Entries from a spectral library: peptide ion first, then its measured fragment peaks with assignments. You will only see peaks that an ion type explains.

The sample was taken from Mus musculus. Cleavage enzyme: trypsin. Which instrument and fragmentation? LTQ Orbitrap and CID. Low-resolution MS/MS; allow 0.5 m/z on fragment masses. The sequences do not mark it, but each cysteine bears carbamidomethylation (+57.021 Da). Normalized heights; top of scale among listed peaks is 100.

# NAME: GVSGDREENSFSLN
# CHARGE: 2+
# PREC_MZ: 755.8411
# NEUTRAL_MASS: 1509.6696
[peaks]
480.41  16 y4
567.42  16 y5
633.53  36 b12^2+
678.14  34 y12^2+
690.19  100 b13^2+
830.54  26 b8
944.50  28 b9
1031.60  22 b10
1178.55  62 b11
1265.66  26 b12
//
Est. probability: 99%

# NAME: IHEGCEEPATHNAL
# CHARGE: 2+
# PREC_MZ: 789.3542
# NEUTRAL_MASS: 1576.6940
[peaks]
251.42  13 b2
380.34  14 b3
631.57  14 b11^2+
688.55  60 b12^2+
733.06  36 y13^2+
780.66  100 parent-18^2+
852.46  11 y8
855.48  54 b7
856.49  23 b7 isotope
1023.50  13 b9
1124.54  13 b10
1125.60  9 b10 isotope
1198.52  18 y11
1199.66  16 y11 isotope
1261.70  10 b11
1327.61  38 y12
1328.58  20 y12 isotope
//
Est. probability: 99%

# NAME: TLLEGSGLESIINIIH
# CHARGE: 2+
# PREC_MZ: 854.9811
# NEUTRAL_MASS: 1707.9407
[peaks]
496.37  60 y4
609.42  77 y5
610.49  15 y5 isotope
640.47  15 b7-18
691.51  13 y13^2+
722.62  21 y6
748.25  100 y14^2+
753.50  27 b8-18
754.66  15 b8-18 isotope
771.60  23 b8
809.69  60 y7
810.61  18 y7 isotope
900.55  27 b9
938.59  74 y8
939.71  25 y8 isotope
1051.79  22 y9
1100.62  22 b11
1108.70  39 y10
1109.72  25 y10 isotope
1195.69  46 y11
1196.71  31 y11 isotope
1213.70  40 b12
1214.79  12 b12 isotope
1252.73  55 y12
1253.68  30 y12 isotope
1381.77  15 y13
1440.87  12 b14
//
Est. probability: 99%